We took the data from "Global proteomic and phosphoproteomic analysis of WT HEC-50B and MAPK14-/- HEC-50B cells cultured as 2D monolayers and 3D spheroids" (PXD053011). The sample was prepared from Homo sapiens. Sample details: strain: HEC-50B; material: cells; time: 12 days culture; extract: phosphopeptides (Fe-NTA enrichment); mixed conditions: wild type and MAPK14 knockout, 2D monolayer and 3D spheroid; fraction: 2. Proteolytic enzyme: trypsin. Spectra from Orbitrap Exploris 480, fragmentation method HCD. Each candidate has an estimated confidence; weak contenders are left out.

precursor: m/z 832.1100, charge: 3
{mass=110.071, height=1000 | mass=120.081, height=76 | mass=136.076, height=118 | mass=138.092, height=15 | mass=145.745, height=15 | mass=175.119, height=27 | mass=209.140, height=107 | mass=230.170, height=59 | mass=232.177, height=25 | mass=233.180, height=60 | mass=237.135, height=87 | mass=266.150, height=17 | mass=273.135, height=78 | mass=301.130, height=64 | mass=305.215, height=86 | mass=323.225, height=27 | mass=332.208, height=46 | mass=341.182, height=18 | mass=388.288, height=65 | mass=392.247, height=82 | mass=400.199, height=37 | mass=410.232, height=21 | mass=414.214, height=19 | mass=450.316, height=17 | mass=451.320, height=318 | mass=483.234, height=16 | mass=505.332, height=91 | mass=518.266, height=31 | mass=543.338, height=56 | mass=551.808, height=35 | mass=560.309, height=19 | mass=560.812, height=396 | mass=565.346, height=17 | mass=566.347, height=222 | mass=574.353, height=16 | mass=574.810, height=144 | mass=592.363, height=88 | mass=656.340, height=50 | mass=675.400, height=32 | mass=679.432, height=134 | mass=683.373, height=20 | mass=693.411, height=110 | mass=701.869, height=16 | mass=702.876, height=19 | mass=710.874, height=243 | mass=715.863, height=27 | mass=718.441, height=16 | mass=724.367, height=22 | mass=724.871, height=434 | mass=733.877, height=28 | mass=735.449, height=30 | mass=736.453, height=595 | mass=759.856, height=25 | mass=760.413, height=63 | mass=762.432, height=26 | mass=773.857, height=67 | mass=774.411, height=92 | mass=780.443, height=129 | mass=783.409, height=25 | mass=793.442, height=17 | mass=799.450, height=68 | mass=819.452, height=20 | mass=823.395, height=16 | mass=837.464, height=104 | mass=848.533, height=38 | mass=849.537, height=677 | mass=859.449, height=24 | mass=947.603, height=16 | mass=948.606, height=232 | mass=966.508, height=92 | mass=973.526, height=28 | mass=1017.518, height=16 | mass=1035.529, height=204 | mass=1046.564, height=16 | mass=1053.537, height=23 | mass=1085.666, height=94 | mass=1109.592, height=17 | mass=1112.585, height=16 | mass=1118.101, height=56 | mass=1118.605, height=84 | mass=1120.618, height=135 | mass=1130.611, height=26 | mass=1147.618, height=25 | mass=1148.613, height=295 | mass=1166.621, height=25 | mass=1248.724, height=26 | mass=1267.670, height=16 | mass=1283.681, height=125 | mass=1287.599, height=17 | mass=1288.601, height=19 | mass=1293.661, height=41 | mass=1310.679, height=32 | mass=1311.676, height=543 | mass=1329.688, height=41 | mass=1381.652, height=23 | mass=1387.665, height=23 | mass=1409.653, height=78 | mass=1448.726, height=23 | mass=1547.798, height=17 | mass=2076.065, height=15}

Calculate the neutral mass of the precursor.
2493.308 Da, i.e. (m/z − 1.00728) × 3.

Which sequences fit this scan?
[TMTpro]-SLSTSGES[Phospho]LYHVLGLDK[TMTpro], near certain

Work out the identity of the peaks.
- 110.071: immonium H
- 136.076: immonium Y
- 209.140: internal-HV-CO
- 237.135: internal-HV
- 273.135: internal-YH-CO
- 301.130: internal-YH
- 305.215: cleaved tag
- 392.247: b1
- 400.199: internal-YHV
- 414.214: internal-LYH
- 451.320: y1
- 505.332: b2
- 543.338: y7++
- 566.347: y2
- 574.353: b3-H2O
- 592.363: b3
- 675.400: b4-H2O
- 679.432: y3
- 693.411: b4
- 718.441: y4-H2O
- 724.871: b11-H3PO4++
- 736.453: y4
- 762.432: b5-H2O
- 773.857: b11++
- 774.411: b12-H3PO4++
- 780.443: b5
- 799.450: prec-H3PO4+++
- 819.452: b6-H2O
- 823.395: b12++
- 837.464: b6
- 849.537: y5
- 948.606: y6
- 966.508: b7
- 1035.529: b8-H3PO4
- 1085.666: y7
- 1148.613: b9-H3PO4
- 1248.724: y8
- 1311.676: b10-H3PO4
- 1381.652: a10
- 1409.653: b10
- 1448.726: b11-H3PO4
- 1547.798: b12-H3PO4

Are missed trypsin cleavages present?
None.

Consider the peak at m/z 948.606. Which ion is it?
m/z 948.606 is identified as y6, representing the last 6 residues (VLGLDK), charge 1+.

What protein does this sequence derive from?
DnaJ homolog subfamily C member 5 (DNAJC5, Q9H3Z4), residues 8 to 24.

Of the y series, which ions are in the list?
y1, y2, y3, y4, y5, y6, y7 and y8.